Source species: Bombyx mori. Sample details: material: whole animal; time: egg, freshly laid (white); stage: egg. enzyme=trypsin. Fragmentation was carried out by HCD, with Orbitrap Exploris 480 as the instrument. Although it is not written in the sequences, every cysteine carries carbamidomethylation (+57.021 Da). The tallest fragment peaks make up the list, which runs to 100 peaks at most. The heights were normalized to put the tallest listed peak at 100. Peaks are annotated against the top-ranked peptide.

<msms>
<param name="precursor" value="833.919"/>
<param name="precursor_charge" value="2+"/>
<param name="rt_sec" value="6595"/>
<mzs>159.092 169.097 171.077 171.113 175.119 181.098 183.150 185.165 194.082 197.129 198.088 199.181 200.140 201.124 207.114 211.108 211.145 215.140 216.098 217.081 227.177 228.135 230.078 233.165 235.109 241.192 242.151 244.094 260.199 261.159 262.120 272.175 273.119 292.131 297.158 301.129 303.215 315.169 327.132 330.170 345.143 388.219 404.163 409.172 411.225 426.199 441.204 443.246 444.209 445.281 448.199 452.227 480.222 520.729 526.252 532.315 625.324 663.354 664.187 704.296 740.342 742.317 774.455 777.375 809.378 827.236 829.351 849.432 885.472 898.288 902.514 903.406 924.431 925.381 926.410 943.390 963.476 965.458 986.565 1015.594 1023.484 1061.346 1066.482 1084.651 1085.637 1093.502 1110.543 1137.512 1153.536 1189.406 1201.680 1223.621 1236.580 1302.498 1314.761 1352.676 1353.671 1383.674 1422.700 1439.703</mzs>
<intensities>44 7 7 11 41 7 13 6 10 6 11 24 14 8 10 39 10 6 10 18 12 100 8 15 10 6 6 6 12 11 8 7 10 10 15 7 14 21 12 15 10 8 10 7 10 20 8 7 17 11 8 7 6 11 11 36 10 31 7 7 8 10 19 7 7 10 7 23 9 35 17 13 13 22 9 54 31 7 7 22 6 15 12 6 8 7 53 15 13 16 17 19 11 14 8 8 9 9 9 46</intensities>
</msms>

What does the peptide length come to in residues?
Its length is 14 residues.

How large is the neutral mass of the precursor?
A neutral mass of 1665.823 Da follows from (m/z − 1.00728) × 2.

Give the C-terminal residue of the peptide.
K, lysine.

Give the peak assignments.
260.199 y2+ | 445.281 y4+ | 532.315 y5+ | 663.354 y6+ | 849.432 y7+ | 963.476 y8+ | 1110.543 y9+ | 1223.621 y10+ | 1352.676 y11+ | 1439.703 y12+ | 228.135 b2+ | 315.169 b3+ | 444.209 b4+ | 1093.502 y9-NH3+ | 211.108 b2-NH3+ | 297.158 b3-H2O+ | 426.199 b4-H2O+ | 200.140 a2+ | 273.119 int SNA | 327.132 int QSE-H2O | 330.170 int SEI | 345.143 int QSE | 404.163 int MSNA | 448.199 int FNW | 159.092 W immonium | 1353.671 y11+ iso1

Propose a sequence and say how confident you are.
VQSEIFNWMSNAIK
Match confidence: 99%
Another precursor seems to contribute: DNIHDFSNPLIVAYYDVDYTK/3 at m/z 834.73, with 230.078 b2+ | 411.225 y3+ | 480.222 b4+ | 526.252 y4+ | 625.324 y5+ | 742.317 b6+ | 829.351 b7+ | 943.390 b8+ | 1066.482 y8+ | 1137.512 y9+ | 1153.536 b10+ | 1236.580 y10+